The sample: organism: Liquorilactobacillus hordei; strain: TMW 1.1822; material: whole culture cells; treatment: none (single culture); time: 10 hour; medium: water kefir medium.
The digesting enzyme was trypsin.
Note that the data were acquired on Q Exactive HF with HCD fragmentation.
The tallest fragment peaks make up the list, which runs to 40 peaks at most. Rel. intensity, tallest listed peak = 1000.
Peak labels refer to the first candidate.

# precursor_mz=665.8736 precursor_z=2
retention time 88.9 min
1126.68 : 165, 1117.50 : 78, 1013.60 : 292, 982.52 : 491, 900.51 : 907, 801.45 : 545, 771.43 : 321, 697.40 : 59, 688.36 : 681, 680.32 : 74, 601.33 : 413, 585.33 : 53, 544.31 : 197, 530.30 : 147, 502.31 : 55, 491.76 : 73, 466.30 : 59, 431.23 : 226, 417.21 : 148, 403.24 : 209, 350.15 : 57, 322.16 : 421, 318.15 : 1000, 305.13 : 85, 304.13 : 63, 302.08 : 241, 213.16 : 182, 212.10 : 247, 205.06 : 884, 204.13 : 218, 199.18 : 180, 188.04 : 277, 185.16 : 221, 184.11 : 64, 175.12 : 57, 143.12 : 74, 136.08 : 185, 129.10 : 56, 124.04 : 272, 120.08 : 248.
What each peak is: y(2) +GK 204.13, y(6) 544.31, y(7) +G 601.33, y(8) +S 688.36, y(9) +L 801.45, y(10) +V 900.51, y(11) +I 1013.60, y(12) +L 1126.68, b(2) +GM(ox) 205.06, b(3) +L 318.15, b(4) +I 431.23, b(5) +V 530.30, y(1)-H2O 129.10, b(5)-CH4SO 466.30, a(4) 403.24, a(5) 502.31, int. IV-CO 185.16, int. IV 213.16
Peptide candidates:
1. GM(ox)LIVLSGPSGVGK	very strong
PTMs: oxidation on M2
Calculated monoisotopic mass: 1329.7326 Da
Error: +0.0 ppm
Cleavages seen: 8 of 13
Observed mass: 1329.733 Da
Residues the ladder does not order: G1-M2, P9-V12, G13-K14